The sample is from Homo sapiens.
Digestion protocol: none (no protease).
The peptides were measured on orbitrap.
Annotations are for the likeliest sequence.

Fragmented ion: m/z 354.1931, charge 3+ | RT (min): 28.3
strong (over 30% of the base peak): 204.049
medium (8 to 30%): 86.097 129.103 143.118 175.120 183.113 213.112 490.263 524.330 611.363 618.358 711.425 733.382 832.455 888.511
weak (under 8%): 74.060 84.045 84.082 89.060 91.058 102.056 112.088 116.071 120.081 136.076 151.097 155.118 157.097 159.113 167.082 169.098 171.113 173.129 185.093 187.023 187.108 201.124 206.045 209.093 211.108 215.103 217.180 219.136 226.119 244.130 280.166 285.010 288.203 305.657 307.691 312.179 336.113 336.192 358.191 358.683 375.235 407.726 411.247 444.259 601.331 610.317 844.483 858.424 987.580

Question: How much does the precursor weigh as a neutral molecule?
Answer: Applying (m/z − 1.00728) × 3 yields 1059.557 Da.

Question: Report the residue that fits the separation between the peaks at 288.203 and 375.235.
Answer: Delta = 87.032; match: serine (S) (residue mass 87.032).

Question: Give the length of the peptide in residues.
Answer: 9 residues long.

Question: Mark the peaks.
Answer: [(733.382, "y6"), (490.263, "y4"), (618.358, "y5"), (175.120, "y1"), (832.455, "y7"), (86.097, "imm(L/I)"), (375.235, "y3"), (84.082, "imm(K-NH3)"), (84.045, "imm(E-H2O)"), (601.331, "y5-NH3"), (201.124, "a2"), (358.191, "y6-H2O^2+"), (407.726, "y7-H2O^2+"), (112.088, "imm(R-NH3)"), (102.056, "a1"), (211.108, "b2-H2O"), (358.683, "y6-NH3^2+"), (288.203, "y2")]

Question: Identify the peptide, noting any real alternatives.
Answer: EVVDKDSIR
Match probability: 99%
Runners-up: nothing close